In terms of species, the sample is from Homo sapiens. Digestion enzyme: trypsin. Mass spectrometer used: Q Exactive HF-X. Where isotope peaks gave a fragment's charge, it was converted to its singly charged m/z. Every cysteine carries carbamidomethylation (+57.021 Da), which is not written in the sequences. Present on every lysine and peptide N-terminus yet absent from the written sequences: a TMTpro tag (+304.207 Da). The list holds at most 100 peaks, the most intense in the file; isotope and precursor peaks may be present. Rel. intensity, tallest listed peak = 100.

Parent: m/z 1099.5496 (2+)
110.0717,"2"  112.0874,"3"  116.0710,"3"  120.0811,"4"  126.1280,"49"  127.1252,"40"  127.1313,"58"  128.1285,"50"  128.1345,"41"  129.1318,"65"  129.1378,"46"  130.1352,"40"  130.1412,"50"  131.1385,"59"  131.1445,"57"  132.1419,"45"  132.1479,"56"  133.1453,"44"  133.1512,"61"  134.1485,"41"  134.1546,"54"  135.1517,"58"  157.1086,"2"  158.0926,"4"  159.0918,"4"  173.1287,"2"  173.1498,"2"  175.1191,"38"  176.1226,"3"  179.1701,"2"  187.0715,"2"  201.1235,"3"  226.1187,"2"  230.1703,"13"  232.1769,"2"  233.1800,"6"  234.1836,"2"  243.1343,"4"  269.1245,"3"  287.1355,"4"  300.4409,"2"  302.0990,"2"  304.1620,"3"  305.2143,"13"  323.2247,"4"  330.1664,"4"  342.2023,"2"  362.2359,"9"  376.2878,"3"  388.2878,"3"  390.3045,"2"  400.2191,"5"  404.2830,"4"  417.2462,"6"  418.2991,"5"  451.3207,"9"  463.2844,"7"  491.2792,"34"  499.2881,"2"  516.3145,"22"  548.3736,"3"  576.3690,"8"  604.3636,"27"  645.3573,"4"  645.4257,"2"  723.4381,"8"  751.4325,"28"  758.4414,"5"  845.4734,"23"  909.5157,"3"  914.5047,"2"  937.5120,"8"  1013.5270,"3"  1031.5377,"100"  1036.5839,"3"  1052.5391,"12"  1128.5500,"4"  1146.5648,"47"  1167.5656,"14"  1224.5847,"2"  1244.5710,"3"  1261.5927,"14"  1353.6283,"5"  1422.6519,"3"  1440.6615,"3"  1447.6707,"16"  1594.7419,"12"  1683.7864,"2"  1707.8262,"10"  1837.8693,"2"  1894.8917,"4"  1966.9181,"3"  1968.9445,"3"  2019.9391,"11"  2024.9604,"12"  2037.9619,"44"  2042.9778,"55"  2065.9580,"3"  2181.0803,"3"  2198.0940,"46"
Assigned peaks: y1 at 175.1191; y2 at 304.1620; y3 at 417.2462; y4 at 516.3145; y5 at 645.3573; y6 at 758.4414; y7 at 845.4734; y9 at 1031.5377; y10 at 1146.5648; y11 at 1261.5927; y12 at 1447.6707; y13 at 1594.7419; y14 at 1707.8262; b1 at 362.2359; b2 at 491.2792; b3 at 604.3636; b4 at 751.4325; b5 at 937.5120; b6 at 1052.5391; b7 at 1167.5656; b8 at 1224.5847; b9 at 1353.6283; b10 at 1440.6615; y1-H2O at 157.1086; y1-NH3 at 158.0926; y2-NH3 at 287.1355; y3-NH3 at 400.2191; y4-NH3 at 499.2881; y9-H2O at 1013.5270; y10-H2O at 1128.5500; y11-NH3 at 1244.5710; b10-H2O at 1422.6519; a2 at 463.2844; a3 at 576.3690; a4 at 723.4381; a5 at 909.5157; precursor at 2198.0940; int. SL-CO at 173.1287; int. GE at 187.0715; int. SL at 201.1235; int. EL at 243.1343; int. DGE at 302.0990; int. ESL at 330.1664; int. LEV at 342.2023; R-NH3 immonium at 112.0874; F immonium at 120.0811; W immonium at 159.0918; cleaved tag at 305.2143; reporter ion at 126.1280; reporter ion at 127.1252; reporter ion at 127.1313; reporter ion at 128.1285; reporter ion at 128.1345; reporter ion at 129.1318; reporter ion at 129.1378; reporter ion at 130.1352; reporter ion at 130.1412; reporter ion at 131.1385; reporter ion at 131.1445; reporter ion at 132.1419; reporter ion at 132.1479; reporter ion at 133.1453; reporter ion at 133.1512; reporter ion at 134.1485; reporter ion at 134.1546; reporter ion at 135.1517; y1 iso1 at 176.1226
First choice: GELFWDDGESLEVLER
Est. probability: 0.99
Elemental formula: C92[13C]7H149N21[15N]2O33 | Backbone bonds with an ion: 15 of 15 | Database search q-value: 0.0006 | Protein's organism: Homo sapiens | Measured neutral mass: 2197.085 Da | Order taken from the database: none